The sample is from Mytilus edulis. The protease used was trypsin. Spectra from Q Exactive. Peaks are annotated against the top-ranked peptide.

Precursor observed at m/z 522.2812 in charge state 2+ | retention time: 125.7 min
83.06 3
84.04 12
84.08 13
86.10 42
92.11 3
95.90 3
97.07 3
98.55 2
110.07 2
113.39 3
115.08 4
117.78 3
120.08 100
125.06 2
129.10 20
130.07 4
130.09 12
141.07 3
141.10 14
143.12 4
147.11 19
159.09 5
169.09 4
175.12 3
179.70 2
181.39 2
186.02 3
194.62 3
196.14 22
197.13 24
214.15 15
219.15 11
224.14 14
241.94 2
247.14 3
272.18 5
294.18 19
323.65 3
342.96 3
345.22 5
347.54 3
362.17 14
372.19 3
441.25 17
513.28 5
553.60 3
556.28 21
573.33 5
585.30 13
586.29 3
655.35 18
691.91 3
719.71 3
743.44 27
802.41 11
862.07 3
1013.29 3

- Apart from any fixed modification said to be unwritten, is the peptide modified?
  Negative.

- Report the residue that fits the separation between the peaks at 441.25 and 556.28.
  The gap is 115.03, which matches aspartate (D), residue mass 115.03.

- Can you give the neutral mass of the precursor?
  Subtract 1.00728 from the m/z and multiply the result by 2: 1042.548 Da.

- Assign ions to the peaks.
  imm(Q-NH3) 84.04
imm(K-NH3) 84.08
imm(L/I) 86.10
imm(F) 120.08
y1-H2O 129.10
y1-NH3 130.09
y1 147.11
a2 214.15
internal FV-CO 219.15
b2-H2O 224.14
internal FV 247.14
y2 294.18
internal FVD 362.17
b3-NH3 372.19
y3 441.25
prec-H2O++ 513.28
y4 556.28
b5-H2O 585.30
b5-NH3 586.29
y5 655.35
y6 802.41

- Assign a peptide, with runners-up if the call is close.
  QLFVDFFK (99%)

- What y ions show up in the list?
  y1, y2, y3, y4, y5 and y6.

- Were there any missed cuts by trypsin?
  Count: 0.